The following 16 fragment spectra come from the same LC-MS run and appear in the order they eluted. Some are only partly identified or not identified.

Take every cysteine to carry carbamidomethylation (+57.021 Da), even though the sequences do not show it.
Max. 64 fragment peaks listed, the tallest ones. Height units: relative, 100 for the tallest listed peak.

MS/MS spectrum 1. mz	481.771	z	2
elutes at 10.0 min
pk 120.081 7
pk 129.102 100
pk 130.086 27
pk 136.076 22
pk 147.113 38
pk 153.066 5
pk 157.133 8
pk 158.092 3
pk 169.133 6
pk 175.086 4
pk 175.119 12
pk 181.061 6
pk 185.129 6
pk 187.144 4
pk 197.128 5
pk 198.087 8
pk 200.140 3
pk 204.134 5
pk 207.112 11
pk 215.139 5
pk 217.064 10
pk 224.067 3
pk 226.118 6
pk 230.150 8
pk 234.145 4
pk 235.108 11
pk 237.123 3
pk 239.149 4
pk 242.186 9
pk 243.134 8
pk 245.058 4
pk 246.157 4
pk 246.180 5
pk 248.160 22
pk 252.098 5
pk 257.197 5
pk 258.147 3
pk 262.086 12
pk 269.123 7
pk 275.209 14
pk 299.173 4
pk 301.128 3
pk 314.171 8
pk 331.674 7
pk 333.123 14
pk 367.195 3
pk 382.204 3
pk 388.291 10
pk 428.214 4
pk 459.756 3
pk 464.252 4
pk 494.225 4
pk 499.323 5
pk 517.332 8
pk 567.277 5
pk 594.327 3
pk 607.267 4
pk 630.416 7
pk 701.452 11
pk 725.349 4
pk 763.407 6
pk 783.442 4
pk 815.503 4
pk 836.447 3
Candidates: {"M[Oxidation]NALEIKK": "very strong"}
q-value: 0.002; Order taken from the database: none
What each peak is:
mz,ion
129.102,y1-H2O
130.086,y1-NH3
147.113,y1
198.087,b2-CH4SO
245.058,b2-NH3
257.197,y2-H2O
262.086,b2
269.123,b3-CH4SO
275.209,y2
299.173,int NAL
314.171,int ALE
333.123,b3
388.291,y3
428.214,int NALE
499.323,y4-H2O
517.332,y4
630.416,y5
701.452,y6
815.503,y7

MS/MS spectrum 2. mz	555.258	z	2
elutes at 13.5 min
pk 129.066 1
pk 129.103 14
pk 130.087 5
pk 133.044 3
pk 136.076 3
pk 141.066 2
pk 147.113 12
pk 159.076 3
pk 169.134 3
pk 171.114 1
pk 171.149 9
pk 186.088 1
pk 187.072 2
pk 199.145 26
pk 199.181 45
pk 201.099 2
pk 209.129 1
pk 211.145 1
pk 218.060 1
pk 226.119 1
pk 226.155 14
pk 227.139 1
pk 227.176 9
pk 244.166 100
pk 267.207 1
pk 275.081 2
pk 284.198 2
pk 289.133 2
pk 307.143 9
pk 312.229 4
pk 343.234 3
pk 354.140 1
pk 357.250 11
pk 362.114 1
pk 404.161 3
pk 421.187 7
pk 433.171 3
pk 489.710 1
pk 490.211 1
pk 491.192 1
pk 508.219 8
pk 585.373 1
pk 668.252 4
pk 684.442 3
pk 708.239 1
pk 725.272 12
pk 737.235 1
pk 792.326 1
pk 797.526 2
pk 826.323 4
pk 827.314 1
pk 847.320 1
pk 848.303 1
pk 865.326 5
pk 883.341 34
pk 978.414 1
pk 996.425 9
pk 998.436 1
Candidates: {"ILGTGCSNCK": "very strong"}
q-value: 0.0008; Order taken from the database: none
What each peak is:
mz,ion
129.103,y1-H2O
130.087,y1-NH3
133.044,imm C(cam)
141.066,int GT-H2O
147.113,y1
159.076,int GT
171.114,int LG
199.181,a2
218.060,int GC
227.176,b2
275.081,int NC
284.198,b3
289.133,y2-H2O
307.143,y2
362.114,int CSN
404.161,y3-NH3
421.187,y3
433.171,y8-H2O²⁺
489.710,y9-H2O²⁺
490.211,y4-H2O
491.192,y4-NH3
508.219,y4
668.252,y5
708.239,y6-NH3
725.272,y6
826.323,y7
865.326,y8-H2O
883.341,y8
978.414,y9-H2O
996.425,y9

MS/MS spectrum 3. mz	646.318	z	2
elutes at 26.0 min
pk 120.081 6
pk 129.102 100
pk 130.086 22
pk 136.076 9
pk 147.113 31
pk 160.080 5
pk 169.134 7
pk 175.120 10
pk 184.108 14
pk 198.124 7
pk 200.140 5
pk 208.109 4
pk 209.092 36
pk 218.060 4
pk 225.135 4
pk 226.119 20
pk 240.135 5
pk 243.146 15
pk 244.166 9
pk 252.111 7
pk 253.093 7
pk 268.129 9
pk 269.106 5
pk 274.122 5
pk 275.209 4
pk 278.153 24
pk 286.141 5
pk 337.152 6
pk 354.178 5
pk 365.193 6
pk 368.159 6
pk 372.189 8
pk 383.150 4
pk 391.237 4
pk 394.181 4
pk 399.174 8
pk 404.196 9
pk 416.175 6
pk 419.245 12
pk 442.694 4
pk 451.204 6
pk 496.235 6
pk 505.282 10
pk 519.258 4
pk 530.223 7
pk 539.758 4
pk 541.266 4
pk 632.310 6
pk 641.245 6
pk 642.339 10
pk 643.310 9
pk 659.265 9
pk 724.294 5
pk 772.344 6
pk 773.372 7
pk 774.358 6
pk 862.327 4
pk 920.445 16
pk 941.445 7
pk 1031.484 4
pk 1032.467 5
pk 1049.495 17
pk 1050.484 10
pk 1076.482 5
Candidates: {"NKEFMHNIMK": "very strong"}
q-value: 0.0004; Order taken from the database: N1-K2
What each peak is:
mz,ion
120.081,imm F
129.102,y1-H2O
130.086,y1-NH3
147.113,y1
225.135,b2-H2O
226.119,b2-NH3
243.146,b2
278.153,y2
354.178,b3-H2O
365.193,int HNI
372.189,b3
383.150,int MHN
391.237,y3
394.181,b6²⁺
416.175,int FMH
442.694,b7-NH3²⁺
451.204,b7²⁺
496.235,int MHNI
505.282,y4
519.258,b4
642.339,y5
773.372,y6
920.445,y7
1031.484,y8-H2O
1032.467,y8-NH3
1049.495,y8

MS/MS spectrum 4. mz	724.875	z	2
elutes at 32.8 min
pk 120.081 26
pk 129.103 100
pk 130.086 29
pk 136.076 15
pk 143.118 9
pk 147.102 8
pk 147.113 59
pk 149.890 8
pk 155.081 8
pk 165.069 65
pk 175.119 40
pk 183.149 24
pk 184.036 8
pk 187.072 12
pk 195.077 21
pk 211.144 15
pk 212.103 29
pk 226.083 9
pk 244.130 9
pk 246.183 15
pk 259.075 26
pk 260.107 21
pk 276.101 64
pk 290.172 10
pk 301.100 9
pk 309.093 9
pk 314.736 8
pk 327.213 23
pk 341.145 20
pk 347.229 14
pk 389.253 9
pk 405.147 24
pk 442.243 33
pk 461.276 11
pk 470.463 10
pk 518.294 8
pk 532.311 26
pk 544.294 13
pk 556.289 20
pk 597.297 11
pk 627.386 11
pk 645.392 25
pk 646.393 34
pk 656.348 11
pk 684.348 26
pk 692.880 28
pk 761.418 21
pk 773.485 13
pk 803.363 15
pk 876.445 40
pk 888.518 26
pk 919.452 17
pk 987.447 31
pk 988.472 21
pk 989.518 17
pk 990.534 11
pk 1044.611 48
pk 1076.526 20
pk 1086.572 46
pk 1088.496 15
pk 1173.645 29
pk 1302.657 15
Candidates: {"M[Oxidation]QEGVDKLANTVK": "very strong"}
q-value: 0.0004; Order taken from the database: M1-Q2, G4-V5
What each peak is:
mz,ion
129.103,y1-H2O
130.086,y1-NH3
147.113,y1
212.103,b2-CH4SO
246.183,y2
259.075,b2-NH3
276.101,b2
341.145,b3-CH4SO
347.229,y3
405.147,b3
461.276,y4
532.311,y5
627.386,y6-H2O
645.392,y6
692.880,precursor-CH4SO²⁺
773.485,y7
888.518,y8
988.472,b9
1044.611,y10
1173.645,y11
1302.657,b12
Probable co-eluting peptide: RAVDNQTSDTPIDDKETIR, 3+, precursor 725.36. Ions: y1 175.119, b3 327.213, y3 389.253, b4 442.243, y4 518.294, b5 556.289, y5 646.393, b6 684.348, y6 761.418, y7 876.445, b9 987.447, b10 1088.496

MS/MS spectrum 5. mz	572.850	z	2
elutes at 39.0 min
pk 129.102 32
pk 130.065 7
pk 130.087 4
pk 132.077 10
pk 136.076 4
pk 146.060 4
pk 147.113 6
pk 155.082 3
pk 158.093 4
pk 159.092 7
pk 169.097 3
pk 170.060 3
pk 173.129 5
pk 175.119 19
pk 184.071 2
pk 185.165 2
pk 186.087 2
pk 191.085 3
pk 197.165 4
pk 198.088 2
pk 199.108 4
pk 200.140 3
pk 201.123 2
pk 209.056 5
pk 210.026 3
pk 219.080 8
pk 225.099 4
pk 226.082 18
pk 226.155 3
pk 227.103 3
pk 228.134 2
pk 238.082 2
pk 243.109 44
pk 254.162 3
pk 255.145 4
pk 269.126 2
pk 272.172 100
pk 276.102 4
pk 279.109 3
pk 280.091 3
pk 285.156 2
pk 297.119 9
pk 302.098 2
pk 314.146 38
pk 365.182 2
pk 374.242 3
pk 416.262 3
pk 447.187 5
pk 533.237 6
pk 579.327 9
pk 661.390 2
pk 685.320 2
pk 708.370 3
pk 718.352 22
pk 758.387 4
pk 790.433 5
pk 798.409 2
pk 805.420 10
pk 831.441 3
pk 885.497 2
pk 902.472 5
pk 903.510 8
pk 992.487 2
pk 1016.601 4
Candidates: {"KLIESSINIK": "strong"}
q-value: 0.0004; Order taken from the database: S5-I7
What each peak is:
mz,ion
129.102,y1-H2O
130.087,y1-NH3
147.113,y1
374.242,y3
661.390,y6
790.433,y7
885.497,b8
903.510,y8
1016.601,y9

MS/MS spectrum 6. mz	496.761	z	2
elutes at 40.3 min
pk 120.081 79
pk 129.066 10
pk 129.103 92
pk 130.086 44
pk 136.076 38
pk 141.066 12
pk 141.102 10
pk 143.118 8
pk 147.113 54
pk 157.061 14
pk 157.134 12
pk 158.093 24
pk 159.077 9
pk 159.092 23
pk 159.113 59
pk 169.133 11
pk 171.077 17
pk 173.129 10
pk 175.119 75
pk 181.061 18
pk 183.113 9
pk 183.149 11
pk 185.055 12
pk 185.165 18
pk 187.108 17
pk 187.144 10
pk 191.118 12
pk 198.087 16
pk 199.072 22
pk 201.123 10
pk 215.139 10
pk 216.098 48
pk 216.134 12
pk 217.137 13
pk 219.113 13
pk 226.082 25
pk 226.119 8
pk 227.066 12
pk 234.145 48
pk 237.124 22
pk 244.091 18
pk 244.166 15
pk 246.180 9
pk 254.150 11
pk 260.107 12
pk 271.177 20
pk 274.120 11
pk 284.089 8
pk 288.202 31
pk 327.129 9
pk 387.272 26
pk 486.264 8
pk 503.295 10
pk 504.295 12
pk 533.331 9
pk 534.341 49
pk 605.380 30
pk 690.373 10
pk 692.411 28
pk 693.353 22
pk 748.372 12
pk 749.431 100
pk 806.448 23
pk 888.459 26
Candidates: {"NEGSAFVIR": "very strong"}
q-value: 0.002; Order taken from the database: N1-E2
What each peak is:
mz,ion
120.081,imm F
158.093,y1-NH3
175.119,y1
216.098,a2
226.082,b2-H2O
227.066,b2-NH3
244.091,b2
271.177,y2-NH3
284.089,b3-NH3
288.202,y2
387.272,y3
534.341,y4
605.380,y5
692.411,y6
749.431,y7

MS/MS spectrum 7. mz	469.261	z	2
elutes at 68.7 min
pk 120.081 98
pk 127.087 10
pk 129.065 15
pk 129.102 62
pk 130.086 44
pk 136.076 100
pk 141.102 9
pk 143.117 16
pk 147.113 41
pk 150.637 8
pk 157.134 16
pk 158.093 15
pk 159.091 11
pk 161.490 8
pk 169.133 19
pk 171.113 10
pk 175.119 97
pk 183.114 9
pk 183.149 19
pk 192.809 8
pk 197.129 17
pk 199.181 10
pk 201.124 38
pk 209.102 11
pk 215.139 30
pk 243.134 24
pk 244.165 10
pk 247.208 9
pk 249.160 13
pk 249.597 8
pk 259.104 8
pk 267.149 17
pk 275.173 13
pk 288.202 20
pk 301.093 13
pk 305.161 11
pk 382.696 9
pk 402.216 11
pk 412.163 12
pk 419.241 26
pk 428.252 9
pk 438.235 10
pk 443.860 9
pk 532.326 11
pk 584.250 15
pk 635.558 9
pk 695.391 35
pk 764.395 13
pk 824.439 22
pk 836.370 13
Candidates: {"IEYIMLR": "very strong"}
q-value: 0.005; Order taken from the database: none
What each peak is:
mz,ion
136.076,imm Y
158.093,y1-NH3
175.119,y1
215.139,a2
243.134,b2
288.202,y2
402.216,y3-NH3
419.241,y3
532.326,y4
695.391,y5
824.439,y6

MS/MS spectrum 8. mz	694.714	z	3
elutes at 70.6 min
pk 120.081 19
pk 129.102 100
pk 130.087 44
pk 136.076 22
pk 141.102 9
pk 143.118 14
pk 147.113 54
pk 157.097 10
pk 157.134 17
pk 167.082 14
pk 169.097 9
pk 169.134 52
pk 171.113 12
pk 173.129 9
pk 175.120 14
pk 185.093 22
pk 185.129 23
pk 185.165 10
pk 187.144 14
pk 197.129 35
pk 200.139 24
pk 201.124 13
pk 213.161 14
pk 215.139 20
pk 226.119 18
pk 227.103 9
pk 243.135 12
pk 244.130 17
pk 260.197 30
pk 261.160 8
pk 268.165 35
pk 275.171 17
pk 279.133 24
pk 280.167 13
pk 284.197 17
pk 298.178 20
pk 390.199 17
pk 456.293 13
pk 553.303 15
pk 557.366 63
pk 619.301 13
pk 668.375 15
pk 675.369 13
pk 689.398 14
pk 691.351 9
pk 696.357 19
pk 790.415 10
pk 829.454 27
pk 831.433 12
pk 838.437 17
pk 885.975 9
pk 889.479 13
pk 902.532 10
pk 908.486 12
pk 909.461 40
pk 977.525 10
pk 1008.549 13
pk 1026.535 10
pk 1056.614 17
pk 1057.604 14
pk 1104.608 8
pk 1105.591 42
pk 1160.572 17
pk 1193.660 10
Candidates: {"KDYGLNVVHGQNTVPSIIK": "very strong"}
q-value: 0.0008; Order taken from the database: Y3-V7, G10-V14, P15-S16
What each peak is:
mz,ion
129.102,y1-H2O
130.087,y1-NH3
136.076,imm Y
147.113,y1
187.144,y3²⁺
226.119,b2-H2O
227.103,b2-NH3
244.130,b2
260.197,y2
280.167,int TVP-H2O
298.178,int TVP
557.366,y5
790.415,b7
889.479,b8
977.525,y18²⁺
1026.535,b9
1056.614,y10
1193.660,y11

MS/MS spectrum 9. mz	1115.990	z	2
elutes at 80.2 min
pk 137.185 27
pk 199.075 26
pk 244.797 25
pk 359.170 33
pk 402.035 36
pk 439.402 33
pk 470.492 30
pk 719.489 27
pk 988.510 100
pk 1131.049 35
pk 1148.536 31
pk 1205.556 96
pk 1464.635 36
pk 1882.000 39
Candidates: {"LMNFGM[Oxidation]GCVGCPSAQSETLR": "moderate", "LM[Oxidation]NFGMGCVGCPSAQSETLR": "very weak"}
The doubt is over which residue is modified.
What each peak is (top candidate):
mz,ion
359.170,b3
988.510,y9
1148.536,y10
1205.556,y11
1464.635,y13

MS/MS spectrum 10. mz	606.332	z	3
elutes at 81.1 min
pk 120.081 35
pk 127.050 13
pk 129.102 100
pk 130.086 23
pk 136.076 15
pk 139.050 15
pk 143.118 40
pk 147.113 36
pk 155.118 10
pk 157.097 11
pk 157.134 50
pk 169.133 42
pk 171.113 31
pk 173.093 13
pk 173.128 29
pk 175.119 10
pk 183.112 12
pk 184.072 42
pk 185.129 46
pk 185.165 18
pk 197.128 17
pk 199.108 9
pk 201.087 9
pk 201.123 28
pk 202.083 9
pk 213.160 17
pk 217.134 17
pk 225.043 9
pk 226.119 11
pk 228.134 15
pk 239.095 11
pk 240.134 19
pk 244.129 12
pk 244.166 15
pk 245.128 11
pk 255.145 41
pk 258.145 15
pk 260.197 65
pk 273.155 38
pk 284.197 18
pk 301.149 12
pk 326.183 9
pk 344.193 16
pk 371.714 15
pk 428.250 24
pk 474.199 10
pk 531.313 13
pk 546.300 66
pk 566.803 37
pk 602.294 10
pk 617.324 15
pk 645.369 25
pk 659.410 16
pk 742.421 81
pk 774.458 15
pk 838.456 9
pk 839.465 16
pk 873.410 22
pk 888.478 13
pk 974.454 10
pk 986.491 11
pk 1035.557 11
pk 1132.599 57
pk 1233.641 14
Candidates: {"GSGVAIVTPFNDKGVDLK": "very strong"}
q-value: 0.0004; Order taken from the database: G1-G3, A5-V7, N11-D12, G14-D16
What each peak is:
mz,ion
120.081,imm F
127.050,b2-H2O
129.102,y1-H2O
130.086,y1-NH3
147.113,y1
184.072,b3-H2O
202.083,b3
226.119,int SGV-H2O
228.134,int GVA
244.129,int SGV
260.197,y2
273.155,a4
284.197,int VAI
301.149,b4
474.199,int PFND
531.313,y5
566.803,y10²⁺
602.294,int PFNDK
617.324,y11²⁺
659.410,y6
888.478,y8
1035.557,y9
1132.599,y10
1233.641,y11

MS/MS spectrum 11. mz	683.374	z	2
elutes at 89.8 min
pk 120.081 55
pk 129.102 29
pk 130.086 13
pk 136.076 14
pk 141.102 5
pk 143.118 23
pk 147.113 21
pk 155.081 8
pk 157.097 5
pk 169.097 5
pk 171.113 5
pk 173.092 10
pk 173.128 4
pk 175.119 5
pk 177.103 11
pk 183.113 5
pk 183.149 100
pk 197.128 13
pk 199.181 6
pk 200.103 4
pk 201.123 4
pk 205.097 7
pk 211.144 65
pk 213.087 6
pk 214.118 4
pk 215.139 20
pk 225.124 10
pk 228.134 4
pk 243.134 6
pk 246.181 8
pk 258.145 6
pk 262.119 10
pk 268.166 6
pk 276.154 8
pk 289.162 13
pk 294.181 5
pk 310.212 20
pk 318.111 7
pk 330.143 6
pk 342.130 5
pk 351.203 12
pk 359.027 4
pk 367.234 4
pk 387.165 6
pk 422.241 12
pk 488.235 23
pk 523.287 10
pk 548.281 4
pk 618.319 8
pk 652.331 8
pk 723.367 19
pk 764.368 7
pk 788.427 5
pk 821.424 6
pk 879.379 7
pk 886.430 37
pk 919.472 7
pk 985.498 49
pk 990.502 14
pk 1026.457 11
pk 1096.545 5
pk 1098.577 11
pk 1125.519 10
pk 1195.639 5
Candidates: {"GIPIVYAETAGFK": "very strong"}
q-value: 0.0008; Order taken from the database: G1-I2
What each peak is:
mz,ion
120.081,imm F
129.102,y1-H2O
130.086,y1-NH3
136.076,imm Y
143.118,a2
147.113,y1
171.113,b2
268.166,b3
294.181,y2
310.212,int PIV
351.203,y3
422.241,y4
523.287,y5
652.331,y6
723.367,y7
886.430,y8
985.498,y9
1098.577,y10
1195.639,y11

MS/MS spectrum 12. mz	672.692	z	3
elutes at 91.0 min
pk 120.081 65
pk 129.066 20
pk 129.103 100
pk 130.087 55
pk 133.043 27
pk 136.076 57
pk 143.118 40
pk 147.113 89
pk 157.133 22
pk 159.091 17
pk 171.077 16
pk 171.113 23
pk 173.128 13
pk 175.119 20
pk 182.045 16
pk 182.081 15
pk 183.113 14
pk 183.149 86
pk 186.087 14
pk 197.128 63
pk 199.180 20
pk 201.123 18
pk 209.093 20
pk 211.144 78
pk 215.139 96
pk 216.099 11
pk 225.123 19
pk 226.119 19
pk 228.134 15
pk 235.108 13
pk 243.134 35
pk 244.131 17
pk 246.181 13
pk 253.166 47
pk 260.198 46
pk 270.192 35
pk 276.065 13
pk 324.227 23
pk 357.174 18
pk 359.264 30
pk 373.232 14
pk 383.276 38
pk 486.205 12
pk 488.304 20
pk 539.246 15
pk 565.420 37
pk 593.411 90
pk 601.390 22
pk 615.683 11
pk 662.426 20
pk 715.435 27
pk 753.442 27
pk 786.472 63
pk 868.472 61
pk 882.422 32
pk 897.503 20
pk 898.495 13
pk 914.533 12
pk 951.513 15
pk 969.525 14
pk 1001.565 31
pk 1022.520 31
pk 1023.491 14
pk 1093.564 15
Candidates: {"LRLPLCDM[Oxidation]SQANLEVLK": "very strong"}
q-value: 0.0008; Order taken from the database: L1-R2, P4-L5
What each peak is:
mz,ion
129.103,y1-H2O
130.087,y1-NH3
133.043,imm C(cam)
147.113,y1
253.166,b2-NH3
260.198,y2
270.192,b2
324.227,int LPL
357.174,int NLE
359.264,y3
383.276,b3
486.205,int PLCD
488.304,y4
565.420,a5
593.411,b5
601.390,y5
715.435,y6
753.442,b6
786.472,y7
868.472,b7
897.503,y8-NH3
914.533,y8
951.513,b8-CH4SO
1001.565,y9

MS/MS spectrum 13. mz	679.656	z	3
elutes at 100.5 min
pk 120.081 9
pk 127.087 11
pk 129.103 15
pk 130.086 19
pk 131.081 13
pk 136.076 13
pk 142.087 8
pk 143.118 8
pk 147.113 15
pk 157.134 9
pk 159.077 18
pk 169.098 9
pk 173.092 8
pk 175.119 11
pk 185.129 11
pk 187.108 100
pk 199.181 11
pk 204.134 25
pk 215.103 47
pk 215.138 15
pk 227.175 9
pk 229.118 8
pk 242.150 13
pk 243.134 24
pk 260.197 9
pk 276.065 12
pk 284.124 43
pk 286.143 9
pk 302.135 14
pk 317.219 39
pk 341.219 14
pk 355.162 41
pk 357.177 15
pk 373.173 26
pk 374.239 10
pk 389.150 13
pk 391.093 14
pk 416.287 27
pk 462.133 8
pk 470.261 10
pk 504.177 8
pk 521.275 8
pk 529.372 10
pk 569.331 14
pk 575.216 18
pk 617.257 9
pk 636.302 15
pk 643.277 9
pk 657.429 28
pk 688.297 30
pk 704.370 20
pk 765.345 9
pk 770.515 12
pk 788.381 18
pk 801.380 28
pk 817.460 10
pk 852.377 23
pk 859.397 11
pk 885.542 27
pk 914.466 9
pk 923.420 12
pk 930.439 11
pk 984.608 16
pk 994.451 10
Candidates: {"LADCDLIIEAASEDM[Oxidation]NIK": "very strong"}
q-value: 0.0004; Order taken from the database: L1-A2, D3-D5
What each peak is:
mz,ion
129.103,y1-H2O
130.086,y1-NH3
147.113,y1
157.134,a2
185.129,b2
260.197,y2
374.239,y3
389.150,int CDL
391.093,int DCD
504.177,int DCDL
521.275,y4
575.216,b5
636.302,y5
688.297,b6
765.345,y6
788.381,y7-CH4SO
801.380,b7
852.377,y7
914.466,b8
923.420,y8
994.451,y9

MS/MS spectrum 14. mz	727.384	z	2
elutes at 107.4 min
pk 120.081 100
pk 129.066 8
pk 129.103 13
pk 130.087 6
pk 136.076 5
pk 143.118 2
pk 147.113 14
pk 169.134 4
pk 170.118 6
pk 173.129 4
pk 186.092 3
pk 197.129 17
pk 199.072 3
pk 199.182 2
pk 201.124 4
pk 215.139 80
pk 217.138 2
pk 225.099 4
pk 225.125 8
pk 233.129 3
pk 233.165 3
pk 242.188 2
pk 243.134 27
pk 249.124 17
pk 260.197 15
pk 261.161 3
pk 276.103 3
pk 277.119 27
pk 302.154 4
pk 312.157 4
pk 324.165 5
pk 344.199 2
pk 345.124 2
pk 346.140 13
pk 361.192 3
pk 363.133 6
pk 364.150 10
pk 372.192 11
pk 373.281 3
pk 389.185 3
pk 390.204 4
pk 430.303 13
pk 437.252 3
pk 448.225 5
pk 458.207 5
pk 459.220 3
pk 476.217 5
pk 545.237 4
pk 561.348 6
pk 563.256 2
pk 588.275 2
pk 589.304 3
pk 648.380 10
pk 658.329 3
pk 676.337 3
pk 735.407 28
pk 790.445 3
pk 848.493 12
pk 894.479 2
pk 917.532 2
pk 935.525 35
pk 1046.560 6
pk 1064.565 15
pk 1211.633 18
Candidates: {"EIFESLSSMGIIK": "very strong"}
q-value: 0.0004; Order taken from the database: E1-I2
What each peak is:
mz,ion
120.081,imm F
129.103,y1-H2O
130.087,y1-NH3
147.113,y1
173.129,int SL-CO
201.124,int SL
215.139,a2
225.125,b2-H2O
233.165,int IF-CO
242.188,y2-H2O
243.134,b2
249.124,int FE-CO
260.197,y2
261.161,int IF
276.103,int SMG
277.119,int FE
302.154,int MGI
346.140,int FES-H2O
363.133,int SSMG
364.150,int FES
372.192,b3-H2O
373.281,y3
389.185,int SMGI
390.204,b3
430.303,y4
561.348,y5
588.275,b5-H2O
648.380,y6
735.407,y7
848.493,y8
935.525,y9
1046.560,y10-H2O
1064.565,y10
1211.633,y11

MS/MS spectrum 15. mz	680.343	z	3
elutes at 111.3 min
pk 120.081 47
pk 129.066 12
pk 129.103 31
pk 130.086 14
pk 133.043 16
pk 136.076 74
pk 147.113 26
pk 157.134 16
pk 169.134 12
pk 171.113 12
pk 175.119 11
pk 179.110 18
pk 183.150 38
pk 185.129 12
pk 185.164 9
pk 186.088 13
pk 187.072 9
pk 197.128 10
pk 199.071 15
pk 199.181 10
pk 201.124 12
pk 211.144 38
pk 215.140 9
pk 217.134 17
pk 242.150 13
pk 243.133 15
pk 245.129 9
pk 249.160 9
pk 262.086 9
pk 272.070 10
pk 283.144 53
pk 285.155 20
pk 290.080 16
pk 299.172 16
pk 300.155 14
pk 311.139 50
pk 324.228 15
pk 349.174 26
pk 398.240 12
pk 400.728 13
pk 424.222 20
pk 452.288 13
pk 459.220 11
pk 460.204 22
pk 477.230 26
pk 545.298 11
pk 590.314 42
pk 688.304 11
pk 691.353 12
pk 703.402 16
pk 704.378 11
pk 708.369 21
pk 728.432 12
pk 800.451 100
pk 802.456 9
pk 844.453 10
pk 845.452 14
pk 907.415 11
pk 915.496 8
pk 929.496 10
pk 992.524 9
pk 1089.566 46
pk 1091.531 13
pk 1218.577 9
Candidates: {"YFIVNALECEPLLQSDK": "very strong"}
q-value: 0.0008; Order taken from the database: Y1-F2, V4-A6, E8-C9, S15-D16
What each peak is:
mz,ion
120.081,imm F
129.103,y1-H2O
130.086,y1-NH3
133.043,imm C(cam)
136.076,imm Y
147.113,y1
157.134,int AL-CO
183.150,int PL-CO
185.129,int AL
186.088,int NA
211.144,int PL
215.140,int LE-CO
242.150,int LQ
243.133,int LE
262.086,int EC-CO
272.070,int EC-H2O
283.144,a2
285.155,int VNA
290.080,int EC
299.172,int NAL
311.139,b2
324.228,int PLL
349.174,y3
398.240,int IVNA
400.728,y7²⁺
424.222,b3
452.288,int PLLQ
459.220,y4-H2O
460.204,y4-NH3
477.230,y4
590.314,y5
691.353,b6-NH3
703.402,y6
708.369,b6
800.451,y7
929.496,y8
1218.577,y10

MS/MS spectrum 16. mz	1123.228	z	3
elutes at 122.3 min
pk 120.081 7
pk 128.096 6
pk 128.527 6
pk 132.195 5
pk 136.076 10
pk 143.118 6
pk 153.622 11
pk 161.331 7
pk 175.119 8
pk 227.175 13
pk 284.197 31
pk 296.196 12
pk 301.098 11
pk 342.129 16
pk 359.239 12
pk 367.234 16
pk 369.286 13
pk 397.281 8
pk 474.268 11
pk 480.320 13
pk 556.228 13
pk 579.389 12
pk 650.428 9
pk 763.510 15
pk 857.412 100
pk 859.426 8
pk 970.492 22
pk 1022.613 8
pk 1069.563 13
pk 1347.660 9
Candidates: {"ILGIPVVAIVDTNCDPDEVDYVIPGNDDAIR": "strong"}
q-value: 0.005; Order taken from the database: P5-A8, I9-V19, D20-Y21, P24-D27, A29-I30
What each peak is:
mz,ion
136.076,imm Y
175.119,y1
227.175,b2
284.197,b3
296.196,int PVV
342.129,int PDE
359.239,y3
367.234,int GIPV
369.286,a4
397.281,b4
474.268,y4
480.320,int PVVAI
556.228,int PDEVD
579.389,int PVVAIV
763.510,b8
857.412,y8
970.492,y9
1069.563,y10
1347.660,y12

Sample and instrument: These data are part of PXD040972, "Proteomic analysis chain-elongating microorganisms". A chain-elongating enrichment culture dominated by Clostridium kluyveri was grown in batch bioreactors with ethanol as the only substrate (or with added acetate or butyrate) to test whether the catabolic stoichiometry shifts, for example to direct ethanol-to-hexanoate conversion. Whole-cell shotgun proteomics compared biomass from the inoculum with samples taken at the start of later metabolic phases of the ethanol-only batch, each injected in technical replicate. The sample: organism: Clostridium kluyveri-dominated enrichment culture; material: cell pellet; medium: mineral medium. The protease used was trypsin. Which instrument and fragmentation? Q Exactive and HCD.